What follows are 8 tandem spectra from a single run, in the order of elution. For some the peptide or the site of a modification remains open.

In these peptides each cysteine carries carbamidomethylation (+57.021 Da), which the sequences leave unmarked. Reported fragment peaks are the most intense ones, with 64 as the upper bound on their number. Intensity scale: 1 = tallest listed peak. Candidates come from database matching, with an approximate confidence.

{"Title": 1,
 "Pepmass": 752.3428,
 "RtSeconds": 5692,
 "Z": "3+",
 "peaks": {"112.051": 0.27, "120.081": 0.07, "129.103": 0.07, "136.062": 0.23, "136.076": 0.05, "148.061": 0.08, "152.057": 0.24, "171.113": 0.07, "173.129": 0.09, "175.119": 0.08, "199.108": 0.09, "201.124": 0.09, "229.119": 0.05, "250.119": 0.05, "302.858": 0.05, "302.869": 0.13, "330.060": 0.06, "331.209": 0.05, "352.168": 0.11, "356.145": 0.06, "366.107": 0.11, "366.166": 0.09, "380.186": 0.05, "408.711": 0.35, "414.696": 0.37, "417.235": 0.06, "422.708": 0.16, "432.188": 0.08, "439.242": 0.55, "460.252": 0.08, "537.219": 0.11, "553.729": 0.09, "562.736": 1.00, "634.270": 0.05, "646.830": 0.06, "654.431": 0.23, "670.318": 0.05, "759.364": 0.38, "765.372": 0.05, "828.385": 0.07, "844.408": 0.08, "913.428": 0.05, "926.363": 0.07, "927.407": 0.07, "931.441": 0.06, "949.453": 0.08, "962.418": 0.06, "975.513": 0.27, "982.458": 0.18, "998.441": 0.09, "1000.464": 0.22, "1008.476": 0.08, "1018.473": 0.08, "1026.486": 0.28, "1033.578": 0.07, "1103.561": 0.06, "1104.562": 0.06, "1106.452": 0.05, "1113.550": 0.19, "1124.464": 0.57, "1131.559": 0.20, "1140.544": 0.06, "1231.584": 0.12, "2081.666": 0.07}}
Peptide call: RAQT[Phospho]PPISSLPTS[Phospho]PSDEVGR (confident)
Error: +1.5 ppm
Peak labels:
171.113,internal-PT-CO
173.129,internal-IS-CO
175.119,y1
199.108,internal-PT
201.124,internal-IS
229.119,internal-EV
331.209,y3
366.107,internal-PTS[Phospho]
366.166,b6++
380.186,y7++
414.696,y8-H3PO4++
417.235,b8-H3PO4++
422.708,b7++
439.242,b4-H3PO4
460.252,y4
537.219,b4
553.729,y10-H2O++
562.736,y10++
634.270,b5
759.364,y7
828.385,y8-H3PO4
844.408,b7
913.428,b8-H2O
926.363,y8
931.441,b8
1000.464,b9-H2O
1018.473,b9
1026.486,y10-H3PO4
1033.578,b10-H3PO4
1103.561,a10
1104.562,a10 isotope
1106.452,y10-H2O
1113.550,b10-H2O
1124.464,y10
1131.559,b10

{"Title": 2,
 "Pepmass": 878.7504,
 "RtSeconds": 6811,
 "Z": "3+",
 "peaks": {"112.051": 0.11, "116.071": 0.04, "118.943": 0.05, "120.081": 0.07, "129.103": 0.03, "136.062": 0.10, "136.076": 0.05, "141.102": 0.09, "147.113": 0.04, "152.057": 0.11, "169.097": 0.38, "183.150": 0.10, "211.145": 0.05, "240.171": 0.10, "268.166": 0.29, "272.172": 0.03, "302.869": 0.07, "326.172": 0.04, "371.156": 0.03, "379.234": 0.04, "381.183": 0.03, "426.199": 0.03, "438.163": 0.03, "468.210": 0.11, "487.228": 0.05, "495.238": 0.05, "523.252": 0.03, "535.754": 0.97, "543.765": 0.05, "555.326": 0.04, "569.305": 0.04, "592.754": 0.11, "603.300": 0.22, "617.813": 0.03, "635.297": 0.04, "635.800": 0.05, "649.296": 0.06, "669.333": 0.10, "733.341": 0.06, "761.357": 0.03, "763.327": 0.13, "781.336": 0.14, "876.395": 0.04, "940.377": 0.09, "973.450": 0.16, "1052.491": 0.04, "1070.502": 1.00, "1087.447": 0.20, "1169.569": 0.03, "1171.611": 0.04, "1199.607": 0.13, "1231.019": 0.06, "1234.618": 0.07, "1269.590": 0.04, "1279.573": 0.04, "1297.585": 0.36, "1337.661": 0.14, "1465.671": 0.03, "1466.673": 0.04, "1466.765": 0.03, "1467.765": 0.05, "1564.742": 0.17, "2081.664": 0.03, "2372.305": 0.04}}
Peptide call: LTRES[Phospho]GTDFPIPAVPPGTDPETEK (possible); LT[Phospho]RESGTDFPIPAVPPGTDPETEK (unlikely); LTRESGT[Phospho]DFPIPAVPPGTDPETEK (unlikely)
The site of the modification is ambiguous.
Peak labels, assuming the first:
120.081,immonium F
129.103,y1-H2O
141.102,internal-PA-CO
147.113,y1
169.097,internal-PA
183.150,internal-PI-CO
211.145,internal-PI
268.166,internal-PAV
371.156,internal-PGTD
379.234,internal-PIPA
468.210,internal-PPGTD
487.228,y9++
495.238,b9-H3PO4++
535.754,y10++
543.765,b10-H3PO4++
569.305,b5-H3PO4
592.754,b10++
603.300,y5
649.296,b11++
669.333,y13++
733.341,b13++
876.395,y8
940.377,b8
973.450,y9
1052.491,y10-H2O
1070.502,y10
1087.447,b9
1169.569,y11
1199.607,b11-H3PO4
1269.590,a11
1279.573,b11-H2O
1297.585,b11
1337.661,y13
1465.671,b13
1466.673,b13 isotope
1466.765,b14-H3PO4
1467.765,b14-H3PO4 isotope
1564.742,b14

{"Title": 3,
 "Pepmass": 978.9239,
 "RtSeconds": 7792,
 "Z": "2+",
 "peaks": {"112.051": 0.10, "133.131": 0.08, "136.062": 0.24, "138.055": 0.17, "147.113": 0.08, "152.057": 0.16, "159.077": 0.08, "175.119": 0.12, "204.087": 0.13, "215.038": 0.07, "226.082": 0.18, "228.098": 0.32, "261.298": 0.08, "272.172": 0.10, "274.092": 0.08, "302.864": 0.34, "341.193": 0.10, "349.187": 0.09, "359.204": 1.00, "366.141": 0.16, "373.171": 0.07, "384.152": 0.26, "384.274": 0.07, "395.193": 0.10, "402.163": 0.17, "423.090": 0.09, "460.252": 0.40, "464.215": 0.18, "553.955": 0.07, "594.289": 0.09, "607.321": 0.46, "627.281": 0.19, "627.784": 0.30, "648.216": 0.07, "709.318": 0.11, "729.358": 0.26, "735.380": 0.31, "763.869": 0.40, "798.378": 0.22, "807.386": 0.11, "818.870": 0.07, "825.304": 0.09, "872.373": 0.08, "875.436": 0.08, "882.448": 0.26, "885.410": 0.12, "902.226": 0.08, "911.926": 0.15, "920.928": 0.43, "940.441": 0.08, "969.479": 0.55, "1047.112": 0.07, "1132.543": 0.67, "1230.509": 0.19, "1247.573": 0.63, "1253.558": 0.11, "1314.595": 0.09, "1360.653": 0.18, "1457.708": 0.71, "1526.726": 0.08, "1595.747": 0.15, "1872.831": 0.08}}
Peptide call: ASSSS[Phospho]PLDYSFQFTPSR (confident)
Error: +1.5 ppm
Peak labels:
159.077,b2
175.119,y1
228.098,b3-H2O
341.193,y3-H2O
359.204,y3
402.163,b5-H3PO4
460.252,y4
607.321,y5
729.358,y12++
735.380,y6
763.869,y13-H3PO4++
807.386,y14-H3PO4++
825.304,b8
882.448,y7
969.479,y8
1132.543,y9
1247.573,y10
1360.653,y11
1457.708,y12
1526.726,y13-H3PO4

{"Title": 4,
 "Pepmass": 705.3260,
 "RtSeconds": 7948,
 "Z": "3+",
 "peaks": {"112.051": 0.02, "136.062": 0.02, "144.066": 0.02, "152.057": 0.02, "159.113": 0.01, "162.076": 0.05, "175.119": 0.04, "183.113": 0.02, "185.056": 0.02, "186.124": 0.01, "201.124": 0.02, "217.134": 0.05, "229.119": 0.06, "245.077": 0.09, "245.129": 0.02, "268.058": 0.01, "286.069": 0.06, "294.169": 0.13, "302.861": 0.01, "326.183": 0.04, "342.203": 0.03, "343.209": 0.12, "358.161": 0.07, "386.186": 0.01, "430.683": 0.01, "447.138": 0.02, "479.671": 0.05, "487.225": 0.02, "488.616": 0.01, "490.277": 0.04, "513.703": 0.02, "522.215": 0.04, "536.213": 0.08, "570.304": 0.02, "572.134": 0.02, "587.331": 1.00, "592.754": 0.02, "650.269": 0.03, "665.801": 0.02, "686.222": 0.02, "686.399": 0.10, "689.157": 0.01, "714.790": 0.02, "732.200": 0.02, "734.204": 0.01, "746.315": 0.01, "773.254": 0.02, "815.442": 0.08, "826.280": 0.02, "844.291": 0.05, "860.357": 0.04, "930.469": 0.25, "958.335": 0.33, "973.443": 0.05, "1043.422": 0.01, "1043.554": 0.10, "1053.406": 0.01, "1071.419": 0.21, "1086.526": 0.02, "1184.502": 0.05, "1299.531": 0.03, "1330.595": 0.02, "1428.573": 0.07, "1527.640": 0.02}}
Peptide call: KGS[Phospho]MSDSANILDEVPFPAR (likely); KGSMS[Phospho]DSANILDEVPFPAR (unlikely)
The site of the modification is ambiguous.
Peak labels, assuming the first:
175.119,y1
186.124,b2
201.124,internal-LD-CO
217.134,internal-PF-CO
229.119,internal-LD
245.077,internal-DE
245.129,internal-PF
294.169,y5++
326.183,y3-NH3
342.203,internal-ILD
343.209,y3
358.161,internal-LDE
386.186,b4-H3PO4
430.683,b9-H3PO4++
479.671,b9++
487.225,b10-H3PO4++
490.277,y4
536.213,b10++
570.304,y5-NH3
587.331,y5
592.754,b11++
650.269,b12++
665.801,b13-H3PO4++
686.222,b6
686.399,y6
714.790,b13++
746.315,b8-H3PO4
773.254,b7
815.442,y7
826.280,b8-H2O
844.291,b8
860.357,b9-H3PO4
930.469,y8
958.335,b9
973.443,b10-H3PO4
1043.422,a10
1043.554,y9
1053.406,b10-H2O
1071.419,b10
1086.526,b11-H3PO4
1184.502,b11
1299.531,b12
1330.595,b13-H3PO4
1428.573,b13
1527.640,b14

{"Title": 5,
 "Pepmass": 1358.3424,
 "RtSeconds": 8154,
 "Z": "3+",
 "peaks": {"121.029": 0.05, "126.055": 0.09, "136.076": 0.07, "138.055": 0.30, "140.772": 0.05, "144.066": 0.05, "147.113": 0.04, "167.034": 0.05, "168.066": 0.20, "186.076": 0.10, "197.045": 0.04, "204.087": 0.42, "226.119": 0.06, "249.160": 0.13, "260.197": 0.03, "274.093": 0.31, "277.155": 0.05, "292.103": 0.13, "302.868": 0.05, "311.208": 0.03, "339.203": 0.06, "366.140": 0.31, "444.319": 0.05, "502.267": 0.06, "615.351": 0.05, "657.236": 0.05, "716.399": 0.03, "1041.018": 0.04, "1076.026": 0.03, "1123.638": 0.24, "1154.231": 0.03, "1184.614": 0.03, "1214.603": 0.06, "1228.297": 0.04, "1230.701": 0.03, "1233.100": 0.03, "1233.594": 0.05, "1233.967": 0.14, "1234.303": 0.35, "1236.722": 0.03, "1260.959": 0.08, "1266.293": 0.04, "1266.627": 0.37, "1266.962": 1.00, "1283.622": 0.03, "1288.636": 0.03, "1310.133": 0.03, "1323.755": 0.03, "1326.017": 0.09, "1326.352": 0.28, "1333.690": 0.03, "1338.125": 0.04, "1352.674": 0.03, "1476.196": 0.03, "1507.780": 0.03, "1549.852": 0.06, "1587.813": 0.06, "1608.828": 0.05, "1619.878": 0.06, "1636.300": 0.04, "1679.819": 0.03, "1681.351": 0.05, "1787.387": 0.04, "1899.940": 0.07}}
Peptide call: YLPGAITSPDEHILTPDSSFSKS[Phospho]PESLPGPALEDIAIK (possible); YLPGAITSPDEHILTPDSSFS[Phospho]KSPESLPGPALEDIAIK (unlikely); YLPGAITSPDEHILTPDSS[Phospho]FSKSPESLPGPALEDIAIK (unlikely); YLPGAITSPDEHILTPDS[Phospho]SFSKSPESLPGPALEDIAIK (unlikely)
The site of the modification is ambiguous.
Peak labels, assuming the first:
136.076,immonium Y
147.113,y1
249.160,a2
260.197,y2
277.155,b2
444.319,y4
502.267,b5
615.351,b6
716.399,b7
1123.638,y11
1233.100,y23++
1233.594,y23++ isotope
1236.722,y12
1266.293,y36+++
1283.622,y24++
1323.755,y13
1352.674,p-NH3+++
1507.780,b14
1549.852,y15
1608.828,b15

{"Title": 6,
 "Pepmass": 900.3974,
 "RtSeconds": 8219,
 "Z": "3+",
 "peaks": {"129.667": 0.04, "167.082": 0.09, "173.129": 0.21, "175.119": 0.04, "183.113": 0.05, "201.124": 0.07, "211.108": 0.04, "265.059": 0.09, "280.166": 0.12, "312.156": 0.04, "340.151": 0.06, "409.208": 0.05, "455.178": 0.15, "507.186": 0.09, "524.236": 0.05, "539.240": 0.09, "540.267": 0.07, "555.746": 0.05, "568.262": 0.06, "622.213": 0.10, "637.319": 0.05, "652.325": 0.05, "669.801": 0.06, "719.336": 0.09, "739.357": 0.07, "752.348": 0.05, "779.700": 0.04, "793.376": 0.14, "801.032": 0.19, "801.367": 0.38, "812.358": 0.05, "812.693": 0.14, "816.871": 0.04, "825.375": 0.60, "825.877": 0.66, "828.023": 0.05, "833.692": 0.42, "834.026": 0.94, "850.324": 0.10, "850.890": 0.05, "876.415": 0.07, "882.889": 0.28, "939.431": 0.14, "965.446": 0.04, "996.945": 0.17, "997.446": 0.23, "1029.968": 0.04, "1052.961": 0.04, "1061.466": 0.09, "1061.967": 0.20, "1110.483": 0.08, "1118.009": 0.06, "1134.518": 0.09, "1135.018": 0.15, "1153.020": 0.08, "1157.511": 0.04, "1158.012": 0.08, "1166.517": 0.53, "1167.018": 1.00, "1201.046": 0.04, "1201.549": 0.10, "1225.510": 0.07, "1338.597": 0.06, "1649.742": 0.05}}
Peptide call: SLPS[Phospho]LEDIDPDVLDSM[Oxidation]HSLGCFR (likely); S[Phospho]LPSLEDIDPDVLDSM[Oxidation]HSLGCFR (unlikely)
The site of the modification is ambiguous.
Peak labels, assuming the first:
173.129,a2
175.119,y1
183.113,b2-H2O
201.124,b2
280.166,b3-H2O
312.156,internal-PDV
507.186,internal-PS[Phospho]LE
539.240,y4
540.267,internal-PDVLD
555.746,y9++
622.213,internal-PS[Phospho]LED
652.325,y5
669.801,y11++
719.336,y12++
739.357,y6
793.376,y14-CH4SO++
825.375,y14++
825.877,y14++ isotope
833.692,y21+++
834.026,y21+++ isotope
850.890,y15-CH4SO++
876.415,y7
882.889,y15++
939.431,y16++
996.945,y17++
997.446,y17++ isotope
1052.961,y18-NH3++
1061.466,y18++
1061.967,y18++ isotope
1110.483,y9
1118.009,y19++
1201.046,y21-H3PO4++
1201.549,y21-H3PO4++ isotope
1225.510,y10
1338.597,y11
1649.742,y14

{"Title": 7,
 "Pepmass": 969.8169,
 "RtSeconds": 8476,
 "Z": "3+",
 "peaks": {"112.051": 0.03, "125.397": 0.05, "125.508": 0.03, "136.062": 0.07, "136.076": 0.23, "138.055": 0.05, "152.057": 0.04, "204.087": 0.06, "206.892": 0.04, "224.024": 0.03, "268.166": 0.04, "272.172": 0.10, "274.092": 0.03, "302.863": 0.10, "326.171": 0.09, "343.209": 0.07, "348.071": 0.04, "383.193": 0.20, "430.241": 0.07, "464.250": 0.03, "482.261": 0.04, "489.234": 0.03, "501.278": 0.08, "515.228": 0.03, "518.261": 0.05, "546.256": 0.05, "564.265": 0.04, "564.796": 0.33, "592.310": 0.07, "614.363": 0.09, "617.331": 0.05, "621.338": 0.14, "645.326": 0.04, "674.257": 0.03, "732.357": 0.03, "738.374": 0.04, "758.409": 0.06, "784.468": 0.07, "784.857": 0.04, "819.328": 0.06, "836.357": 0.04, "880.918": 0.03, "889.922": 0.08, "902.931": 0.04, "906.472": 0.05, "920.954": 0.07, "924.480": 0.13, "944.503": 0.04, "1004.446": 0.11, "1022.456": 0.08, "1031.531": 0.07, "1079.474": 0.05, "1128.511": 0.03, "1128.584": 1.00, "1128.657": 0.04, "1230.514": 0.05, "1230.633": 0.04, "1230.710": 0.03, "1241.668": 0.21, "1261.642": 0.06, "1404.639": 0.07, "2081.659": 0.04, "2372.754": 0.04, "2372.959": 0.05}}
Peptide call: QLANS[Phospho]LESVGPIDYVLPSCGIIASAPR (confident)
Error: +1.4 ppm
Peak labels:
136.076,immonium Y
268.166,internal-GPI
272.172,y2
326.171,internal-PID
343.209,y3
383.193,internal-GPID
430.241,y4
489.234,internal-PIDY
501.278,y5
515.228,internal-PSCGI
564.796,y11++
614.363,y6
621.338,y12++
738.374,b7-H3PO4
784.468,y8
819.328,b7-NH3
836.357,b7
906.472,y17-NH3++
924.480,b9-H3PO4
944.503,y9
1004.446,b9-H2O
1022.456,b9
1031.531,y10
1079.474,b10
1128.584,y11
1241.668,y12
1404.639,b13

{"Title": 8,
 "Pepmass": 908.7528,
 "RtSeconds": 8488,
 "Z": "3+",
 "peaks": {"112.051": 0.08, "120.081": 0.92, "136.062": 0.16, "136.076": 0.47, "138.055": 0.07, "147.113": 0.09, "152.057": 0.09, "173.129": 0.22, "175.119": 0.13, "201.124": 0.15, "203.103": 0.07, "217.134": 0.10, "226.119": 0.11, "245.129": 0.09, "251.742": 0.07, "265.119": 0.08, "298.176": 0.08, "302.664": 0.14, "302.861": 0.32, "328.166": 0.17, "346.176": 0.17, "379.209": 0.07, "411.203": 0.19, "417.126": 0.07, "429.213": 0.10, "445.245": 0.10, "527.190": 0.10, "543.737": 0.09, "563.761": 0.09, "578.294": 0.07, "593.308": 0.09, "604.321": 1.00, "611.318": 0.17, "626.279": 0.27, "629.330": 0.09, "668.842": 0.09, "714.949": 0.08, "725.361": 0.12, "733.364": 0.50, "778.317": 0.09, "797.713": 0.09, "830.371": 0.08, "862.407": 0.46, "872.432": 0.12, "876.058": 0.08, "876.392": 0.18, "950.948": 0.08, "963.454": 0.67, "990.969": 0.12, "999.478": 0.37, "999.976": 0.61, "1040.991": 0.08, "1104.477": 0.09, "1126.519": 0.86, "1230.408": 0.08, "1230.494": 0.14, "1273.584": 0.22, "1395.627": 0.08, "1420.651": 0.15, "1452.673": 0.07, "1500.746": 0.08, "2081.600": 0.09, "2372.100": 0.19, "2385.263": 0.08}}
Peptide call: SLPFTT[Phospho]PPGPTQFFYTEEPQGFR (probable); SLPFT[Phospho]TPPGPTQFFYTEEPQGFR (unlikely)
The site of the modification is ambiguous.
Error: +2.1 ppm
Peak labels, assuming the first:
120.081,immonium F
136.076,immonium Y
173.129,a2
175.119,y1
201.124,b2
217.134,internal-PF-CO
226.119,internal-PQ
245.129,internal-PF
265.119,internal-YT
298.176,b3
302.664,y5++
328.166,internal-PFT-H2O
346.176,internal-PFT
379.209,y3
445.245,b4
527.190,internal-PFTT[Phospho]
563.761,y9++
578.294,internal-PPGPTQ
604.321,y5
629.330,b6-H3PO4
733.364,y6
862.407,y7
950.948,y16++
963.454,y8
990.969,y17-NH3++
999.478,y17++
999.976,y17++ isotope
1040.991,y18-H3PO4++
1126.519,y9
1273.584,y10
1420.651,y11
1500.746,b14-H3PO4

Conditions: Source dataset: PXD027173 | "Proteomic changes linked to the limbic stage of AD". The sample originates from Homo sapiens. Postmortem brain regions affected in the limbic stage of Alzheimer's disease (Braak III-IV) were compared with control brains by global proteomics, acetylation stoichiometry and phosphoproteomics. The regions are total hippocampus, CA1, entorhinal cortex and perirhinal cortex. Only 7 runs are deposited here, all from Alzheimer's disease tissue, mostly phosphoproteome runs. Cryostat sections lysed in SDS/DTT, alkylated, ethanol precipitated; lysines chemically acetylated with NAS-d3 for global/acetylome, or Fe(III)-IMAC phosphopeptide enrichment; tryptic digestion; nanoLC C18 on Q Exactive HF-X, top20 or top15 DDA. Conditions of this sample: material: brain tissue, entorhinal cortex; clinical group: Alzheimer's disease (Braak stage III-IV); extract: Fe(III)-IMAC phosphopeptide enrichment. Proteins were cut into peptides with trypsin. Dissociation method: HCD.